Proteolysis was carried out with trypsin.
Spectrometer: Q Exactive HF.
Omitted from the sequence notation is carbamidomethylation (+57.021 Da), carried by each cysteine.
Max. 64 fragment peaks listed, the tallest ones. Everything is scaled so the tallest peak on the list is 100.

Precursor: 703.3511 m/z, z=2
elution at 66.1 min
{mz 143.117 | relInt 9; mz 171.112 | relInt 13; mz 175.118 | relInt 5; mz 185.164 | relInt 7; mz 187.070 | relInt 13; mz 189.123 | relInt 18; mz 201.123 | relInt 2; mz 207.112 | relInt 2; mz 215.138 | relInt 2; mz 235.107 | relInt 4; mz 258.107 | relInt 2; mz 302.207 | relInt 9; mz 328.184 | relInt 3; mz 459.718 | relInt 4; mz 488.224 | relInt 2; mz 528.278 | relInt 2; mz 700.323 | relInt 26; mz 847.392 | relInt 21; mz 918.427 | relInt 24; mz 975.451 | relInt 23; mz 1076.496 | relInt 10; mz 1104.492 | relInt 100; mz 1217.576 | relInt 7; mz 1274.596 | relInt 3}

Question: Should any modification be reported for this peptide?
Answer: No reportable modification.

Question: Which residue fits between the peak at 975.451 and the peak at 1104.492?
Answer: The residue matching the gap of 129.041 is glutamate (E), residue mass 129.043.

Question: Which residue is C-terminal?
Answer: Leucine or isoleucine, L/I.

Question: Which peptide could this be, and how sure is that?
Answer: RLEDADFAGELGL
Est. probability: 99%
Runners-up: n/a

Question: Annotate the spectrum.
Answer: 171.112: y2-H2O, 187.070: internal DA, 189.123: y2, 258.107: internal AGE, 302.207: y3, 459.718: b8²⁺, 488.224: b9²⁺, 700.323: b6, 847.392: b7, 918.427: b8, 975.451: b9, 1076.496: a10, 1104.492: b10, 1217.576: b11, 1274.596: b12

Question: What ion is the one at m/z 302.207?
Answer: That's y3 at m/z 302.207, in other words the last 3 residues (LGL), charge 1+.

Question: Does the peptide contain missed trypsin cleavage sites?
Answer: Missed cleavages: 1; C-terminal to R1.

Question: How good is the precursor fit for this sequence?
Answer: The mass error is -0.6 ppm, as the calculated m/z is 703.3515.

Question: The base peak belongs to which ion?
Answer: The peak at m/z 1104.492 is b10: the first 10 residues (RLEDADFAGE), charge 1+.